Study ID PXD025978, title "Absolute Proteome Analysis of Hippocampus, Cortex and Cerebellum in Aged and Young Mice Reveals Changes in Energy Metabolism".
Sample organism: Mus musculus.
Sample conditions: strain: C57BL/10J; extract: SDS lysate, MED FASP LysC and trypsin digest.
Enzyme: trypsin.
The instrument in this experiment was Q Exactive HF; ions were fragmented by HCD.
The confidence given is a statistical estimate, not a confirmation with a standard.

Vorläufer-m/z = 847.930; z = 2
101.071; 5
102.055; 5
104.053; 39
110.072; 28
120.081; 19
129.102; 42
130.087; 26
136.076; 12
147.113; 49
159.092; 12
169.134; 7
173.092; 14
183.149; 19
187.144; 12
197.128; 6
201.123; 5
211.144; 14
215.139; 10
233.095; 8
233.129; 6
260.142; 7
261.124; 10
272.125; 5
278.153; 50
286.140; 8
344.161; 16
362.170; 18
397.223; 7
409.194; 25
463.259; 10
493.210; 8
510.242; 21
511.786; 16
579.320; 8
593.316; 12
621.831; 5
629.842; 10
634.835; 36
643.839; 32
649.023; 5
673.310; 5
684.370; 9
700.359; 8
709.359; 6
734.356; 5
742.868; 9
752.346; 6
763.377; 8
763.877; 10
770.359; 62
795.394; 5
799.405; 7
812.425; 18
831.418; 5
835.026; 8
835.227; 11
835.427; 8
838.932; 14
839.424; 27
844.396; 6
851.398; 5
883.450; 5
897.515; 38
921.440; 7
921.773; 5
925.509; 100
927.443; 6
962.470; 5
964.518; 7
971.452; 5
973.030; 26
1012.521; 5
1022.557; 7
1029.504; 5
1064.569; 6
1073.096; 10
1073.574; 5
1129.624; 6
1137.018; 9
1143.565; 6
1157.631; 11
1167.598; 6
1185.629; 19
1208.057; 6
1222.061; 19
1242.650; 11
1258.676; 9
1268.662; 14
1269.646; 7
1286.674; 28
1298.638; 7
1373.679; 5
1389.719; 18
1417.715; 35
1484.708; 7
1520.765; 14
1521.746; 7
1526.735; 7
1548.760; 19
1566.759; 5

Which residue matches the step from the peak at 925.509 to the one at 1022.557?
Here the gap is 97.048, a match for proline (P) with its residue mass of 97.053.

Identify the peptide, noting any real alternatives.
PLWMRQIPYTMMK, probability 99%

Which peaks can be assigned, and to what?
147.11,y(1) +K
278.15,y(2) +M
409.19,y(3) +M
510.24,y(4) +T
673.31,y(5) +Y
770.36,y(6) +P
883.45,y(7) +I
1167.60,y(9) +RQ
1298.64,y(10) +M
1484.71,y(11) +W
742.87,y(11)^2
799.41,y(12)^2 +L
211.14,b(2) +PL
397.22,b(3) +W
684.37,b(5) +MR
812.43,b(6) +Q
925.51,b(7) +I
463.26,b(7)^2
1022.56,b(8) +P
511.79,b(8)^2
1185.63,b(9) +Y
593.32,b(9)^2
1286.67,b(10) +T
643.84,b(10)^2
1417.72,b(11) +M
709.36,b(11)^2
1548.76,b(12) +M
129.10,y(1)-H2O
130.09,y(1)-NH3
260.14,y(2)-H2O
261.12,y(2)-NH3
493.21,y(4)-NH3
752.35,y(6)-H2O
734.36,y(11)-NH3^2
795.39,b(6)-NH3
1268.66,b(10)-H2O
1269.65,b(10)-NH3
634.84,b(10)-H2O^2
700.36,b(11)-H2O^2
183.15,a(2)
897.52,a(7)
1157.63,a(9)
1258.68,a(10)
1389.72,a(11)
1520.77,a(12)
838.93,precursor-H2O^2
839.42,precursor-NH3^2
233.10,internal-TM
344.16,internal-PYT-H2O
362.17,internal-PYT
101.07,imm(Q)
104.05,imm(M)
136.08,imm(Y)
159.09,imm(W)

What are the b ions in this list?
b2, b3, b5, b6, b7, b8, b9, b10, b11 and b12.

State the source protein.
Solute carrier family 25 member 3 (Slc25a3, Q8VEM8), residues 217 to 229.